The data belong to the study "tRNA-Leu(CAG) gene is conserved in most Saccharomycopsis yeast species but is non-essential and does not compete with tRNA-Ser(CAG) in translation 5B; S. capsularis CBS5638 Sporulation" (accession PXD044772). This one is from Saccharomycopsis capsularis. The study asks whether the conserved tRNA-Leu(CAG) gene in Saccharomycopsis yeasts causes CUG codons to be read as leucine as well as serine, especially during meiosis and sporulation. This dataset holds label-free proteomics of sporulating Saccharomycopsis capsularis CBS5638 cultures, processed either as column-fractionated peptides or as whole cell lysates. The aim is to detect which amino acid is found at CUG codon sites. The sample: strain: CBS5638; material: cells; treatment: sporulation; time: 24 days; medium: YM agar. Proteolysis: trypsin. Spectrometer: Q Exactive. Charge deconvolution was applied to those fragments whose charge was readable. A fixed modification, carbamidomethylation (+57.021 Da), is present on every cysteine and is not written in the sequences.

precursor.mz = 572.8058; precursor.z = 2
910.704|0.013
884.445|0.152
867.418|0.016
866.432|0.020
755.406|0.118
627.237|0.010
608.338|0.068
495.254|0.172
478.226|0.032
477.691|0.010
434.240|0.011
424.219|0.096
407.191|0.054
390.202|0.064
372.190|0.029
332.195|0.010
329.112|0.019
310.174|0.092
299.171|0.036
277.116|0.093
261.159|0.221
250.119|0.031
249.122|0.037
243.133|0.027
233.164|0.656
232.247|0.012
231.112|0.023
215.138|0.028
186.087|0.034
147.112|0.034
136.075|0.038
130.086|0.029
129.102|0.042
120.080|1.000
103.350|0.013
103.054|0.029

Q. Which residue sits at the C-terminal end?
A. That is lysine (K).

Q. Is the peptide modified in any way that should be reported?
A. Nope.

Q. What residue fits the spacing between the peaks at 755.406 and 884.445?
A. Peak-to-peak difference 129.039; matches glutamate (E), residue mass 129.043.

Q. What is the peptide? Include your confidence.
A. FLEFIANYK [confident]

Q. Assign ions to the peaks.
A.
immonium F: 120.08
a2: 233.16
b2: 261.16
y4: 495.25
y7: 884.45
y6: 755.41
y3: 424.22
int(EF): 277.12
y2: 310.17
y5: 608.34
b3: 390.20
y3-NH3: 407.19
y1-H2O: 129.10
immonium Y: 136.08
int(EF-CO): 249.12
int(IAN): 299.17
y1: 147.11
int(AN): 186.09
y4-NH3: 478.23
b3-H2O: 372.19
y1-NH3: 130.09
int(LE-CO): 215.14
int(LE): 243.13
y7-H2O: 866.43
y7-NH3: 867.42
int(FIA): 332.20

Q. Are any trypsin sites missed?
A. No.

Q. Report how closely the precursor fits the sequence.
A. Taking 572.8055 as the calculated m/z, the error equals +0.5 ppm.